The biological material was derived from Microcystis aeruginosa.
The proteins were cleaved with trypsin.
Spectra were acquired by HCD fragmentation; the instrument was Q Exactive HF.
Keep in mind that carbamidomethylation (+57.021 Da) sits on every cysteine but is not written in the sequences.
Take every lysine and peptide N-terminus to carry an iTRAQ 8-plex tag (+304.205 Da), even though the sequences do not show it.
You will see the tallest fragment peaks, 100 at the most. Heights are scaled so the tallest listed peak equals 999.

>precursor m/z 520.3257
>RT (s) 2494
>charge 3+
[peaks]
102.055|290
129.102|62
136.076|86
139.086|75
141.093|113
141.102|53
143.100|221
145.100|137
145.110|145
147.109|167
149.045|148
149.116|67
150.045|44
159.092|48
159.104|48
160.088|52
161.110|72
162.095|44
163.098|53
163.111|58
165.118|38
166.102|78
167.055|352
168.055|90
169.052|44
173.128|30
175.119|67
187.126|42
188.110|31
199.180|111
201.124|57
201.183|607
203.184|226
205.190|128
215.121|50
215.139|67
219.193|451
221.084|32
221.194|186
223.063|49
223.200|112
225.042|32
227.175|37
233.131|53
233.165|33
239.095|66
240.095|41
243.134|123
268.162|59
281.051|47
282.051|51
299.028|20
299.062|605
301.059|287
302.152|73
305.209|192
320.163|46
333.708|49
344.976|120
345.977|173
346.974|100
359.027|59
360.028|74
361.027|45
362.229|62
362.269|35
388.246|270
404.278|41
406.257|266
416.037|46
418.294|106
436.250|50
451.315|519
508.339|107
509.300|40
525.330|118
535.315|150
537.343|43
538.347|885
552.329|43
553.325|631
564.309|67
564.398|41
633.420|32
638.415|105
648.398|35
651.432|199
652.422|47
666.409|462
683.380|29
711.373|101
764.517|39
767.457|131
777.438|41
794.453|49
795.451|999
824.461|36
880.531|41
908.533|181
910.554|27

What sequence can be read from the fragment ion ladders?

The 3+ precursor at m/z 520.3257 corresponds to a neutral mass of 1557.955 Da.

Starting from water plus a proton (19.018), the y series reads from the C-terminus:
y1 451.315: +432.297 = K(+304.21)
y2 538.347: +87.032 = S
y3 651.432: +113.085 = L/I
y4 764.517: +113.085 = L/I
The last y ion falls 794.45 short of MH+, which corresponds to a gap, not read here

Series: b; read from: N-terminus; start: a proton (1.007):
b1 406.257: +405.250 = T with the terminal +304.21
b2 553.325: +147.068 = F
b3 666.409: +113.084 = L/I
b4 795.451: +129.042 = E
b5 908.533: +113.082 = L/I
Interval from the last b ion to the full peptide (MH+ less H2O): 632.42 = a gap, not read here

The match is TFLELLSK (calculated mass 1557.959 Da). The ladders do not distinguish L from I.

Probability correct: 99%
Annotated peaks: 102.055: immonium E; 305.209: tag ion; 406.257: b1; 451.315: y1; 525.330: a2; 535.315: b2-H2O; 538.347: y2; 553.325: b2; 633.420: y3-H2O; 638.415: a3; 648.398: b3-H2O; 651.432: y3; 666.409: b3; 764.517: y4; 767.457: a4; 777.438: b4-H2O; 795.451: b4; 908.533: b5